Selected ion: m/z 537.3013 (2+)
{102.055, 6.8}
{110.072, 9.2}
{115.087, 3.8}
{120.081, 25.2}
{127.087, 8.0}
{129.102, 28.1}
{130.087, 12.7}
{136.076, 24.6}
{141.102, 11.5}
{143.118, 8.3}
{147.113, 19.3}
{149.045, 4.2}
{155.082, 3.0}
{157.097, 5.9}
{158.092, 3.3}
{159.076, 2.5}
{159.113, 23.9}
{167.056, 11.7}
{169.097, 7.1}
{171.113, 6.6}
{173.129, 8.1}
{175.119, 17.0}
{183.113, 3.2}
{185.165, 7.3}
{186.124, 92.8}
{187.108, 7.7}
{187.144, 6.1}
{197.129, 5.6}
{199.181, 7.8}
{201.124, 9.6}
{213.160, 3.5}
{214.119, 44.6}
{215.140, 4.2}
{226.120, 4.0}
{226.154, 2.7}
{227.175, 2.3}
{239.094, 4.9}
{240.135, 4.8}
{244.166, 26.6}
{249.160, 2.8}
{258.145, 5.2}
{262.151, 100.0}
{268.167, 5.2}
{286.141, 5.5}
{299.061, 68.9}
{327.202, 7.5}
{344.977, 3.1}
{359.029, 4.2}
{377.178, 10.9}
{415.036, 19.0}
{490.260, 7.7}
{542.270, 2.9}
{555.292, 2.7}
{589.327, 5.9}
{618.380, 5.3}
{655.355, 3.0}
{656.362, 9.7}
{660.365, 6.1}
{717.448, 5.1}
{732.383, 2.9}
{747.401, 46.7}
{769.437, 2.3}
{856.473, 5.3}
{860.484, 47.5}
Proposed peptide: NVISAVLN[Deamidated]SR
Conf.: firm, 99%
Other possibilities: -
Modifications: deamidation on N8; Molecular formula: C45H80N14O16; Calculated monoisotopic mass: 1072.5877 Da; Precursor mass error: +0.3 ppm; Backbone bonds with an ion: 8 of 9
Peak labels:
{102.055, 6.8} ?
{110.072, 9.2} ?
{115.087, 3.8} ?
{120.081, 25.2} ?
{127.087, 8.0} ?
{129.102, 28.1} ?
{130.087, 12.7} ?
{136.076, 24.6} ?
{141.102, 11.5} ?
{143.118, 8.3} int. AV-CO
{147.113, 19.3} ?
{149.045, 4.2} ?
{155.082, 3.0} ?
{157.097, 5.9} ?
{158.092, 3.3} y1-NH3
{159.076, 2.5} int. SA
{159.113, 23.9} ?
{167.056, 11.7} ?
{169.097, 7.1} ?
{171.113, 6.6} int. AV
{173.129, 8.1} int. IS-CO
{175.119, 17.0} y1
{183.113, 3.2} int. IS-H2O
{185.165, 7.3} int. VI-CO
{186.124, 92.8} a2
{187.108, 7.7} ?
{187.144, 6.1} ?
{197.129, 5.6} ?
{199.181, 7.8} ?
{201.124, 9.6} int. IS
{213.160, 3.5} int. VI
{214.119, 44.6} b2
{215.140, 4.2} ?
{226.120, 4.0} ?
{226.154, 2.7} ?
{227.175, 2.3} ?
{239.094, 4.9} ?
{240.135, 4.8} int. SAV-H2O
{244.166, 26.6} ?
{249.160, 2.8} ?
{258.145, 5.2} int. SAV
{262.151, 100.0} y2
{268.167, 5.2} ?
{286.141, 5.5} ?
{299.061, 68.9} ?
{327.202, 7.5} b3
{344.977, 3.1} ?
{359.029, 4.2} ?
{377.178, 10.9} y3
{415.036, 19.0} ?
{490.260, 7.7} y4
{542.270, 2.9} ?
{555.292, 2.7} ?
{589.327, 5.9} y5
{618.380, 5.3} ?
{655.355, 3.0} ?
{656.362, 9.7} ?
{660.365, 6.1} y6
{717.448, 5.1} ?
{732.383, 2.9} ?
{747.401, 46.7} y7
{769.437, 2.3} ?
{856.473, 5.3} ?
{860.484, 47.5} y8

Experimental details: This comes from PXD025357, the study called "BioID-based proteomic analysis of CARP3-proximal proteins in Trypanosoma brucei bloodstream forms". Source organism: Trypanosoma brucei. The sample: material: cells; time: bloodstream form. The protease here was trypsin. Spectra were acquired on Q Exactive. The peak lists were processed by MaxQuant, which moves fragments of known charge to their 1+ m/z.